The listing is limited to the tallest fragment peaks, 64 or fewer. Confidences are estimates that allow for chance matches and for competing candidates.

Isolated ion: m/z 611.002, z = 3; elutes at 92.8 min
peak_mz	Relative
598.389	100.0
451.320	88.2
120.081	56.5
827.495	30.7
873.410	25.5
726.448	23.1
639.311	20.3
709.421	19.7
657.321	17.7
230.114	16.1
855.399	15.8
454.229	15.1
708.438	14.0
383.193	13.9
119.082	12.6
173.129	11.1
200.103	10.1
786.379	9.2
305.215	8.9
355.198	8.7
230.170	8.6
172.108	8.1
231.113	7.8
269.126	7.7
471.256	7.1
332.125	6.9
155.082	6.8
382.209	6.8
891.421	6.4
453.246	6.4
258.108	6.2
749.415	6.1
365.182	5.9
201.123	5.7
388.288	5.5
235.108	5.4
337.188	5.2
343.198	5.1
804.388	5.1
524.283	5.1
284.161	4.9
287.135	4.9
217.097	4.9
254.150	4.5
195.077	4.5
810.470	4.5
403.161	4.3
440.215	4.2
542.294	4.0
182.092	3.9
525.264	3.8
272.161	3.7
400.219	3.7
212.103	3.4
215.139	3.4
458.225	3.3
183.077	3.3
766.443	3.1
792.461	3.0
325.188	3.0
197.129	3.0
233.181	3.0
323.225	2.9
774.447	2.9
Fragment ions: {"451.320": "y1 +K(tmtpro)", "598.389": "y2 +F", "726.448": "y3 +Q", "827.495": "y4 +T", "200.103": "b2 +QA", "287.135": "b3 +S", "400.219": "b4 +L", "471.256": "b5 +A", "542.294": "b6 +A", "657.321": "b7 +D", "804.388": "b8 +F", "891.421": "b9 +S", "708.438": "y3-H2O", "709.421": "y3-NH3", "810.470": "y4-NH3", "182.092": "b2-H2O", "183.077": "b2-NH3", "269.126": "b3-H2O", "382.209": "b4-H2O", "383.193": "b4-NH3", "453.246": "b5-H2O", "454.229": "b5-NH3", "524.283": "b6-H2O", "525.264": "b6-NH3", "639.311": "b7-H2O", "786.379": "b8-H2O", "873.410": "b9-H2O", "172.108": "a2", "173.129": "SL-CO internal", "197.129": "IT-H2O internal", "201.123": "SL internal", "212.103": "TQ-H2O internal", "215.139": "IT internal", "217.097": "FS-H2O internal", "230.114": "TQ internal", "235.108": "FS internal", "254.150": "ASL-H2O internal", "258.108": "AAD internal", "272.161": "ASL internal", "325.188": "ITQ-H2O internal", "343.198": "ITQ internal", "120.081": "imm F", "305.215": "cleaved tag"}
Best match: QASLAADFSITQFK(tmtpro)
Chance of being right: 99%
Modifications: a TMTpro tag on K14 | Chemical formula: C77[13C]7H132N18[15N]2O25 | Theoretical neutral mass: 1829.9848 Da | Matched intensity: 83% | Backbone bonds with an ion: 12 of 13

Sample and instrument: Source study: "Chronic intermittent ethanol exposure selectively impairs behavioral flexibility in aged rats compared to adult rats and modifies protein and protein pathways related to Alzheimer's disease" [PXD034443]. Sample from Rattus norvegicus. Sample details: material: hippocampus; time: young adult (8 weeks old at start); tmt mix: ethanol gavage and water gavage rats; fraction: 2. Peptides were generated by digestion with trypsin. Acquisition instrument: Q Exactive HF.